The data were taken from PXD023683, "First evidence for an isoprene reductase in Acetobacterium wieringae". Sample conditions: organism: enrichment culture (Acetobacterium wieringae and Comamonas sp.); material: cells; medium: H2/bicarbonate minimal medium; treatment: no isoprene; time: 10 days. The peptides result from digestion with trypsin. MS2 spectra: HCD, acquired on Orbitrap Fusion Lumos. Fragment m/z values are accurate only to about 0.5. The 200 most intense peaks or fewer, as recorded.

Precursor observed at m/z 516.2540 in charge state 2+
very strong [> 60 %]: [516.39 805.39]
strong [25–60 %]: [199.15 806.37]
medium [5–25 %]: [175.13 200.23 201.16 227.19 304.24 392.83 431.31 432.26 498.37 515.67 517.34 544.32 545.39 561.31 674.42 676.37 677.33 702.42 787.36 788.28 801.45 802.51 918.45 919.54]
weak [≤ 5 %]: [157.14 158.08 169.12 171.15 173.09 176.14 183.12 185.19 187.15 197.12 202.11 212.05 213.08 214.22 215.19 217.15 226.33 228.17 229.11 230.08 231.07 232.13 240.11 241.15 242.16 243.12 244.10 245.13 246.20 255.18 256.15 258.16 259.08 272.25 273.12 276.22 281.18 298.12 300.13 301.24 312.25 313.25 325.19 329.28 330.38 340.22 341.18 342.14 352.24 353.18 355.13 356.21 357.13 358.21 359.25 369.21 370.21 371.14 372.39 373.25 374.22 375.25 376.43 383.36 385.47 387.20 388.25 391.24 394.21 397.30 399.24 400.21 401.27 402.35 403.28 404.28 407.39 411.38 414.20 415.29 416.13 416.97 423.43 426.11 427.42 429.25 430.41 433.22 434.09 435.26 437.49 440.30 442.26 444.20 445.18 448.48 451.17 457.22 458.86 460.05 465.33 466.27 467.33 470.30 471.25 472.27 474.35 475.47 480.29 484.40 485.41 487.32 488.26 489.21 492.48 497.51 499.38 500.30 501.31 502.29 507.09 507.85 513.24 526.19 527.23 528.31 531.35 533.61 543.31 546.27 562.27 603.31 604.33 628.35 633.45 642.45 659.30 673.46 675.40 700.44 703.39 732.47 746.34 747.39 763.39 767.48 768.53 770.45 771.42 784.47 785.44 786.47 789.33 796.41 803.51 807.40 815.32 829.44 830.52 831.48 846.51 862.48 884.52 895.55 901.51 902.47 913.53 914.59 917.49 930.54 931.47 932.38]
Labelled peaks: y1 = 175.13 | y2 = 304.24 | y3 = 433.22 | y4 = 561.31 | y5 = 676.37 | y6 = 805.39 | y7 = 918.45 | b2 = 227.19 | b4 = 471.25 | y4-NH3 = 544.32 | y6-H2O = 787.36 | a2 = 199.15 | y4 iso1 = 562.27 | y5 iso1 = 677.33 | y6 iso1 = 806.37 | y7 iso1 = 919.54
Candidates, best first:
1. LIEDQEER (prob. 99%)
Chemical formula: C42H70N12O18
Calculated monoisotopic mass: 1030.4931 Da
Error: +0.3 ppm
Cleavages seen: 7 of 7
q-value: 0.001
Neutral mass: 1030.493 Da
Stretches of unproven order: none